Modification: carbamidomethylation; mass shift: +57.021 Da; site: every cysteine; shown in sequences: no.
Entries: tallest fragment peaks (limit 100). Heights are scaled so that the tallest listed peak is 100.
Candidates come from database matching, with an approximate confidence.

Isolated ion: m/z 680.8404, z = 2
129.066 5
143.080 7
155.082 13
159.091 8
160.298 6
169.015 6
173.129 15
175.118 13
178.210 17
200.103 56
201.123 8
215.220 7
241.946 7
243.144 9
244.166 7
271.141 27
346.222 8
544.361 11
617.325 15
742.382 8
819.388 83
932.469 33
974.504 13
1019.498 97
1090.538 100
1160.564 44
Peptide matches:
  GAAAASISDEELAR, about even, 50%
  GAAAASLSDEELAR, about even, 50%
Mass alone cannot separate the I and L versions.
Fragment matches (top candidate): 129.066 b2; 143.080 int AA; 173.129 int SI-CO; 175.118 y1; 200.103 b3; 201.123 int SI; 243.144 a4; 271.141 b4; 617.325 y5; 819.388 y7; 932.469 y8; 1019.498 y9; 1090.538 y10

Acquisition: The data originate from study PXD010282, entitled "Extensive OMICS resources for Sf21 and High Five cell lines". Species listed for the study: Spodoptera frugiperda and Trichoplusia ni. Recorded for this sample: strain: High Five; material: cells; extract: tryptic peptides, high pH reversed-phase prefractionated; method: MaxQuant Andromeda peak list, HCD FTMS. Protease used: trypsin. Charge deconvolution was applied to those fragments whose charge was readable.